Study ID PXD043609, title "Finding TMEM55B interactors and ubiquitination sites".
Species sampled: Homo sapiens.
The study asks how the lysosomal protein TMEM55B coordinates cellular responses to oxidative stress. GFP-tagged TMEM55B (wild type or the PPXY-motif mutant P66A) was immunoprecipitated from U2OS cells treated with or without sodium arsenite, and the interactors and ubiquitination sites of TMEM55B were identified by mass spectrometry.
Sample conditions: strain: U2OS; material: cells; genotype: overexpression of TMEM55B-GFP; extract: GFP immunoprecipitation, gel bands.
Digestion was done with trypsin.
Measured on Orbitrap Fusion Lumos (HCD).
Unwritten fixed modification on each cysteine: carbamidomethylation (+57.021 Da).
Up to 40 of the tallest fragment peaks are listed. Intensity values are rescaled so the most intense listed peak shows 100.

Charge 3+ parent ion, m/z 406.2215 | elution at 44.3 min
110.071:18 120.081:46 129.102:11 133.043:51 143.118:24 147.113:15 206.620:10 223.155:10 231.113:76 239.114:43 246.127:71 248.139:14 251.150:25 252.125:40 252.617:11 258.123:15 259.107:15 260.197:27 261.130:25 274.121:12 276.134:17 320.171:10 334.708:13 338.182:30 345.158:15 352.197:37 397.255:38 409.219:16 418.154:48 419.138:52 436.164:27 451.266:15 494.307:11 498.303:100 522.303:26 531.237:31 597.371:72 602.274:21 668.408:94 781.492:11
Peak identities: y4 498.303, y6 668.408, y5 597.371, int CI-CO 246.127, b3-NH3 419.138, imm(C(cam)) 133.043, b3-H2O 418.154, imm(F) 120.081, int TH 239.114, y3 397.255, int THL 352.197, b4-H2O 531.237, int VTH 338.182, b3 436.164, y2 260.197, int HL 251.150, b5-H2O 602.274, imm(H) 110.071, b2 276.134, int AVTH 409.219, b2-NH3 259.107, int CIA 345.158, int VTHL 451.266, b2-H2O 258.123, y1 147.113, a2 248.139, y6++ 334.708, int CI 274.121, y1-H2O 129.102, y7 781.492, int HL-CO 223.155, int VTH-H2O 320.171
Sequence: QFCIAVTHLK
Estimated confidence: near certain
Calculated monoisotopic mass: 1215.6434 Da | Share of listed intensity explained: 82% | Protein match: Nocturnin (NOCT, Q9UK39) | Observed mass: 1215.643 Da | Order not shown by the fragments: Q1-F2